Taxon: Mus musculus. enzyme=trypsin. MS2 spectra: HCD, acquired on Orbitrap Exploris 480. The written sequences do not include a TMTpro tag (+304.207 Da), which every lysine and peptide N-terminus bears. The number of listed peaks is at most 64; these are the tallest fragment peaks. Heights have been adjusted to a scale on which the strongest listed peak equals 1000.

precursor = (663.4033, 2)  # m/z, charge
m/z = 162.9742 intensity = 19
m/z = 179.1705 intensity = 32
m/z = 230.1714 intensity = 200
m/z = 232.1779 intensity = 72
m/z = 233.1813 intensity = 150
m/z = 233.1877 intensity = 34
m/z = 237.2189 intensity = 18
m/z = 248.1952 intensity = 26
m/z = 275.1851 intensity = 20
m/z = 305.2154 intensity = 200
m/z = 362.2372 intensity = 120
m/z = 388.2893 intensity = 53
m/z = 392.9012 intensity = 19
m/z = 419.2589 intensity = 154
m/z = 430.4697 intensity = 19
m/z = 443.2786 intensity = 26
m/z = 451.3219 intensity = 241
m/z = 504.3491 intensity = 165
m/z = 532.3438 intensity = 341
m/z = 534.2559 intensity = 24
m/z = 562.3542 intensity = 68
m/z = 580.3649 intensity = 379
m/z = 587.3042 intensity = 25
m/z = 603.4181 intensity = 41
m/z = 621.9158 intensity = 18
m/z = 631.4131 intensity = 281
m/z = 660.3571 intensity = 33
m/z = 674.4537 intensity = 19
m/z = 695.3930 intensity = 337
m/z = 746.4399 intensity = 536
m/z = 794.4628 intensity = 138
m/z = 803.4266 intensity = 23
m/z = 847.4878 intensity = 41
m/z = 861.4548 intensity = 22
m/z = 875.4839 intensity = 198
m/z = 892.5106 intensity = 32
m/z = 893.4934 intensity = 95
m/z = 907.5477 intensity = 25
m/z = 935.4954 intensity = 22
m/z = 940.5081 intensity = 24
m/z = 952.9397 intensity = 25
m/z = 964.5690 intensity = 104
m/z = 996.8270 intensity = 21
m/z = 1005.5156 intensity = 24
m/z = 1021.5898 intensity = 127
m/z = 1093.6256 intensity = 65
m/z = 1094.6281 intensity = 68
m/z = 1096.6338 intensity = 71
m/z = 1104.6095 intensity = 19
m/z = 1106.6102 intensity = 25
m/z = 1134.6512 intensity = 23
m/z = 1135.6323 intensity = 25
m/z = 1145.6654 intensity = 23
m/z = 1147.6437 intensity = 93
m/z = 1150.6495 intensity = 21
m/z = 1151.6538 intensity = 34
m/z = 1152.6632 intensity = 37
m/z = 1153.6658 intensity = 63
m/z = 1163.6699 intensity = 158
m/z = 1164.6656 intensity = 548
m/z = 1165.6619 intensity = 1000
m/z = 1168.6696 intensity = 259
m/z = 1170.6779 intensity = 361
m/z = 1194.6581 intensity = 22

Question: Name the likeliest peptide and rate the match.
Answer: GGLVDEK
Est. probability: 99%

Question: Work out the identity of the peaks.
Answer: 305.22 [tag ion]; 362.24 [b1]; 419.26 [b2]; 451.32 [y1]; 504.35 [a3]; 532.34 [b3]; 562.35 [y2-H2O]; 580.36 [y2]; 603.42 [a4]; 631.41 [b4]; 695.39 [y3]; 746.44 [b5]; 794.46 [y4]; 847.49 [a6]; 875.48 [b6]; 907.55 [y5]; 964.57 [y6]

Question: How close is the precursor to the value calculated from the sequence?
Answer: m/z (calc) = 663.3997; error = +5.5 ppm.

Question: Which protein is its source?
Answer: C-terminal-binding protein 1 (Ctbp1, O88712), residues 267 to 273; the same sequence is also encoded elsewhere (other genes: 1).

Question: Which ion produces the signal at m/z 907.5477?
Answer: Ion y5 is the peak at m/z 907.5477: the last 5 residues (LVDEK), charge 1+.